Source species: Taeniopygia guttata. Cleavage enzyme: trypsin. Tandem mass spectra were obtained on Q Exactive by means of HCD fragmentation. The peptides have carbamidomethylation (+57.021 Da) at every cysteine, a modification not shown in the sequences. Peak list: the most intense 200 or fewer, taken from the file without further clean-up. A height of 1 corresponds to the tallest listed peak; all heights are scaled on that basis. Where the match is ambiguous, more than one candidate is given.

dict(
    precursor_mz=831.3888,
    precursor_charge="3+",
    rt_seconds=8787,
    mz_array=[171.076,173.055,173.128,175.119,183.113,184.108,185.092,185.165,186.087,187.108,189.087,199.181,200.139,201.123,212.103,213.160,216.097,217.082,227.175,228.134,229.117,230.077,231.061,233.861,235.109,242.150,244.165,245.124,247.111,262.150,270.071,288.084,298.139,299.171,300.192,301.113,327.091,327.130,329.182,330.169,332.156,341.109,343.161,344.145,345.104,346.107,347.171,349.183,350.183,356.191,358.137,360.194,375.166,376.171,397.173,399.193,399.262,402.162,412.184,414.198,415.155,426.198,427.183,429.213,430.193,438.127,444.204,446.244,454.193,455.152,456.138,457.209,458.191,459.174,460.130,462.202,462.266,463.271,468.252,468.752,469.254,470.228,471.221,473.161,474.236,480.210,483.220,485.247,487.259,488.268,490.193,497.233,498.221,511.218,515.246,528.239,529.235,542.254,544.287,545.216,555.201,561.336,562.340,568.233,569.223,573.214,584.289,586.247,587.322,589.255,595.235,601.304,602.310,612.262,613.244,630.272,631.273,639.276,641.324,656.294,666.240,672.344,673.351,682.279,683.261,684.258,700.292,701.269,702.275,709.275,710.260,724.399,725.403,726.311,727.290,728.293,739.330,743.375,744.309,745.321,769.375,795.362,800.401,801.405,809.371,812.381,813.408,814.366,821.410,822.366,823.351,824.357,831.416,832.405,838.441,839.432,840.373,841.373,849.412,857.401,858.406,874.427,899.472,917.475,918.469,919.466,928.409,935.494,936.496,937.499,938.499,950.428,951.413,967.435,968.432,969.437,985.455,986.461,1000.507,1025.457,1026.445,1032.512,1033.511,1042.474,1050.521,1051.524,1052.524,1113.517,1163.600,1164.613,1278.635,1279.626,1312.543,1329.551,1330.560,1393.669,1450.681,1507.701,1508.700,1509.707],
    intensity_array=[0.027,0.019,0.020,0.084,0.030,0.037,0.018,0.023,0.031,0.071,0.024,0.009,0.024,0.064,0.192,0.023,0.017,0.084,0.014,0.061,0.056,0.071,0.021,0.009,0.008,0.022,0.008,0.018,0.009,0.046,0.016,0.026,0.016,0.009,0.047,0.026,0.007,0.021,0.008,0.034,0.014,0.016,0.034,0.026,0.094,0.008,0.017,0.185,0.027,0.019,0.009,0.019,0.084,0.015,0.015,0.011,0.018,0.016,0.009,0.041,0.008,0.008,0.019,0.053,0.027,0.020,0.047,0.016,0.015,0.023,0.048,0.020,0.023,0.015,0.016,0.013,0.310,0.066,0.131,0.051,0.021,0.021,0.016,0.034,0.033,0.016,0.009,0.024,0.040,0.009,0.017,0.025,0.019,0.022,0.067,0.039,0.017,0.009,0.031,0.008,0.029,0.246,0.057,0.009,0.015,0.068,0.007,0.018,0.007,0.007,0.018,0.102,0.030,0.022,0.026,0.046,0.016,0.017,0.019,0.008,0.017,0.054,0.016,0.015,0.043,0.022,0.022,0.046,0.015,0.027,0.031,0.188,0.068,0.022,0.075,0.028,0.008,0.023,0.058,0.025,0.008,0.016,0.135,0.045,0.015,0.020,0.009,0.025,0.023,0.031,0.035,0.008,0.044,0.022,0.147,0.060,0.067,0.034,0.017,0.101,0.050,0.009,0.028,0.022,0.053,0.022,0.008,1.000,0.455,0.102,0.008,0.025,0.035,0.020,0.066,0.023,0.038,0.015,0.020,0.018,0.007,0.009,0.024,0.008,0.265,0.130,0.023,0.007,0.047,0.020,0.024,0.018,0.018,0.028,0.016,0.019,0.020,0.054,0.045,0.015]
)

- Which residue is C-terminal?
  Arginine [R].

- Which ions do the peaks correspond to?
  175.12 y1 +R | 262.15 y2 +S | 349.18 y3 +S | 462.27 y4 +L | 561.34 y5 +V | 724.40 y6 +Y | 838.44 y7 +N | 935.49 y8 +P | 468.25 y8++ | 1050.52 y9 +D | 1163.60 y10 +L | 1278.64 y11 +D | 1393.67 y12 +D | 1450.68 y13 +G | 1507.70 y14 +G | 217.08 b2 +TD | 330.17 b3 +L | 444.20 b4 +N | 515.25 b5 +A | 630.27 b6 +D | 744.31 b7 +N | 857.40 b8 +L | 985.46 b9 +Q | 1042.47 b10 +G | 1329.55 b13 +GDD | 245.12 y2-NH3 | 332.16 y3-NH3 | 821.41 y7-NH3 | 917.48 y8-H2O | 918.47 y8-NH3 | 1032.51 y9-H2O | 809.37 y15-H2O++ | 426.20 b4-H2O | 427.18 b4-NH3 | 497.23 b5-H2O | 498.22 b5-NH3 | 612.26 b6-H2O | 613.24 b6-NH3 | 726.31 b7-H2O | 727.29 b7-NH3 | 840.37 b8-NH3 | 968.43 b9-NH3 | 1025.46 b10-NH3 | 189.09 a2 | 173.06 int(GD) | 173.13 int(LS-CO) | 183.11 int(LS-H2O) | 184.11 int(PN-CO) | 185.17 int(VL-CO) | 186.09 int(NA) | 200.14 int(LN-CO) | 201.12 int(LS) | 212.10 int(PN) | 213.16 int(VL) | 228.13 int(LN) | 229.12 int(DL) | 230.08 int(DN) | 231.06 int(DD) | 242.15 int(LQ) | 288.08 int(GDD) | 299.17 int(LNA) | 300.19 int(VLS) | 301.11 int(NAD) | 327.13 int(DPN) | 343.16 int(DLN) | 344.15 int(DDL) | 345.10 int(GGDD) | 356.19 int(NLQ) | 358.14 int(QGGD) | 375.17 int(PNY) | 414.20 int(DLNA) | 415.16 int(NADN) | 459.17 int(DDLD) | 471.22 int(DNLQ) | 474.24 int(PNYV) | 490.19 int(DPNY) | 587.32 int(PNYVL) | 346.11 int(GGDD) isotope | 350.18 y3 isotope | 376.17 int(PNY) isotope | 463.27 y4 isotope | 468.75 y8++ isotope | 469.25 y8++ 2nd isotope | 562.34 y5 isotope | 631.27 b6 isotope | 725.40 y6 isotope | 728.29 b7-NH3 isotope | 841.37 b8-NH3 isotope | 858.41 b8 isotope | 919.47 y8-NH3 isotope | 936.50 y8 isotope | 937.50 y8 2nd isotope | 938.50 y8 3rd isotope | 969.44 b9-NH3 isotope | 986.46 b9 isotope | 1051.52 y9 isotope | 1052.52 y9 2nd isotope | 1164.61 y10 isotope | 1330.56 b13 isotope | 1508.70 y14 isotope | 1509.71 y14 2nd isotope

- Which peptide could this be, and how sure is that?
  TDLNADNLQGGDDLDPNYVLSSR
Confidence in the match: confident
Competing matches: none in contention

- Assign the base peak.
  At m/z 935.494: y8, corresponding to the last 8 residues (PNYVLSSR), charge 1+.

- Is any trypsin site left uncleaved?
  None present.